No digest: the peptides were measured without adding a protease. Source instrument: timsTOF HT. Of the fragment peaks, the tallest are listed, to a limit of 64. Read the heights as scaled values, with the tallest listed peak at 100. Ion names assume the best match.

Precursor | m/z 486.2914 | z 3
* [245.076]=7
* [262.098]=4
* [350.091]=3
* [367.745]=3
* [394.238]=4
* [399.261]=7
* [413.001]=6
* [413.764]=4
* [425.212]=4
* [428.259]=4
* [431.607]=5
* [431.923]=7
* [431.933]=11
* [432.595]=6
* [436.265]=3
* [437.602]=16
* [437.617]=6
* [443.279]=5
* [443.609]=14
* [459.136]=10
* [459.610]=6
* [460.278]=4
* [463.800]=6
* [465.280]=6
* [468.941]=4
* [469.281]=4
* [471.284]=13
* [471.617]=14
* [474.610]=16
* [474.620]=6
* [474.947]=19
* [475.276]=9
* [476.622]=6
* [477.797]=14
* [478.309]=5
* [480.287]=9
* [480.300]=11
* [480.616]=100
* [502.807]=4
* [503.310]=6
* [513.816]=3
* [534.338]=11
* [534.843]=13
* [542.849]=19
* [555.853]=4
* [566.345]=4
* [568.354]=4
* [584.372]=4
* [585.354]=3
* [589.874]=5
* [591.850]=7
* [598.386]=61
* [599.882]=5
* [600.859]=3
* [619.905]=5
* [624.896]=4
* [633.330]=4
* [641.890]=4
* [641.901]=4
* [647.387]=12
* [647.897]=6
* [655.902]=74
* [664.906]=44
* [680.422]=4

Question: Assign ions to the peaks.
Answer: 262.098 -> y2; 428.259 -> b4; 584.372 -> b5; 477.797 -> b8 2+; 534.338 -> b9 2+; 598.386 -> b10 2+; 655.902 -> b11 2+; 245.076 -> y2-NH3; 566.345 -> b5-H2O; 680.422 -> b6-NH3; 469.281 -> b8-NH3 2+; 589.874 -> b10-NH3 2+; 647.387 -> b11-NH3 2+; 480.287 -> prec-H2O 3+; 480.616 -> prec-NH3 3+; 534.843 -> b9 2+ isotope

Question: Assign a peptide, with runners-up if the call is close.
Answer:
1. SAIRRLKELKDQ [0.99]

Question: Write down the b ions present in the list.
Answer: b4, b5, b8, b9, b10 and b11.

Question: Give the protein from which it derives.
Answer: Large ribosomal subunit protein eL43 (Rpl37a, P61514), residues 81 to 92.

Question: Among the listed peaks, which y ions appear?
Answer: y2.